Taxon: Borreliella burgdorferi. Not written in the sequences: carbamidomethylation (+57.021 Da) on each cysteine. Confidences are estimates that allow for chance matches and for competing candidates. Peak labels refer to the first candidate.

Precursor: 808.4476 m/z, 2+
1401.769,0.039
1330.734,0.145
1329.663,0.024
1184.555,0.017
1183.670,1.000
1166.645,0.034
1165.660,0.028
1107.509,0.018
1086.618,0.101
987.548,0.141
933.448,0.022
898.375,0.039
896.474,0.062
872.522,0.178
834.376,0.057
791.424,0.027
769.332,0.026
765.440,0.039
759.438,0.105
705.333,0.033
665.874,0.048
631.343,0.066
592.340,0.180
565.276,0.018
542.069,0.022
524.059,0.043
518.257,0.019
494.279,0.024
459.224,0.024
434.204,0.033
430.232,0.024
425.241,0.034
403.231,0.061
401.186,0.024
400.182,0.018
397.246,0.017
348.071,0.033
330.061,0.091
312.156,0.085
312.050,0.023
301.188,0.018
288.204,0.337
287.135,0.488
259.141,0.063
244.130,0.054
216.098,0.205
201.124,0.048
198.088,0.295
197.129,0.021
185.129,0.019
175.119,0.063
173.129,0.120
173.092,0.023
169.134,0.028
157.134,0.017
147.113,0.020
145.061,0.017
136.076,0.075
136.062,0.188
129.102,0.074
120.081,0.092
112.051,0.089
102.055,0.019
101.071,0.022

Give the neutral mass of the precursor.
The value is 1614.881 Da, the product of (m/z − 1.00728) and 2.

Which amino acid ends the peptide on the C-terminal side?
Residue: arginine (R).

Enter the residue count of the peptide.
The peptide is 14 residues long.

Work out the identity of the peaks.
y1: 175.119
y2: 288.204
y3: 403.231
y4: 518.257
y5: 631.343
y6: 759.438
y7: 872.522
y8: 987.548
y8^2: 494.279
y9: 1086.618
y10: 1183.670
y10^2: 592.340
y11: 1330.734
y11^2: 665.874
y12: 1401.769
y10-18: 1165.660
y10-17: 1166.645
internal PV-28: 169.134
internal PV: 197.129
internal PVD: 312.156
internal PVDI: 425.241
internal FPVD: 459.224
Imm-F: 120.081

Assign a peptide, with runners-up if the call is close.
(ac)-TAAFPVDIKIDDLR
Assignment confidence: 90%

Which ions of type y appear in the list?
y1, y2, y3, y4, y5, y6, y7, y8, y9, y10, y11 and y12.

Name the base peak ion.
Assignment for m/z 1183.670: y10, i.e. the last 10 residues (PVDIKIDDLR), charge 1+.